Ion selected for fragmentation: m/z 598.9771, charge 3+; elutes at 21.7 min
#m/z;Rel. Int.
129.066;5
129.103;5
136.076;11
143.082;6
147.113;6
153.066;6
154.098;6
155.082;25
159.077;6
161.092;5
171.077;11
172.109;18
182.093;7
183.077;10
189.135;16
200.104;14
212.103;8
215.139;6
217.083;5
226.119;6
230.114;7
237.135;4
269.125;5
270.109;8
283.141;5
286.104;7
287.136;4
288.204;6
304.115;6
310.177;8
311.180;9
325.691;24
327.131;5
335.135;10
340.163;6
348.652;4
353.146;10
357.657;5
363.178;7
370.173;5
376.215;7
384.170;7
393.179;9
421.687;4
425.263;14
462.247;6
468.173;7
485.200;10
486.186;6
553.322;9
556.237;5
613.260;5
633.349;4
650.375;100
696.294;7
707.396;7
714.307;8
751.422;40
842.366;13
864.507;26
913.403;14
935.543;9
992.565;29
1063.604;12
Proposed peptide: QASTDAGTAGALTPQHVR[Methyl] - 0.90
Modified residues: methylation on R18 | Molecular formula: C74H123N25O27 | Monoisotopic mass: 1793.9020 Da | Intensity explained: 73% | Backbone bonds with an ion: 12 of 17 | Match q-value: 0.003 | Protein: Transcriptional coactivator YAP1 (YAP1, P46937) | Residues: 107-124
Peak labels: 189.135: y1, 288.204: y2, 425.263: y3, 553.322: y4, 650.375: y5, 325.691: y5(2+), 751.422: y6, 376.215: y6(2+), 864.507: y7, 935.543: y8, 992.565: y9, 1063.604: y10, 200.104: b2, 287.136: b3, 633.349: y5-NH3, 182.093: b2-H2O, 183.077: b2-NH3, 269.125: b3-H2O, 270.109: b3-NH3, 370.173: b4-H2O, 485.200: b5-H2O, 486.186: b5-NH3, 556.237: b6-H2O, 613.260: b7-H2O, 714.307: b8-H2O, 842.366: b10-H2O, 913.403: b11-H2O, 172.109: a2, 129.066: int AG, 159.077: int AS, 212.103: int AGT-H2O, 215.139: int LT, 217.083: int TD, 226.119: int PQ, 230.114: int AGT, 237.135: int HV, 286.104: int STD-H2O, 304.115: int STD, 363.178: int PQH, 462.247: int PQHV

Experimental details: The biological material was derived from Homo sapiens. Sample conditions: strain: HEK293T; material: cells; genotype: Flag-YAP with HA-TAK1 kinase-dead overexpression; extract: anti-Flag immunoprecipitate (YAP). Peptides were generated by digestion with trypsin. The instrument was LTQ Orbitrap Elite, and the fragmentation method was HCD.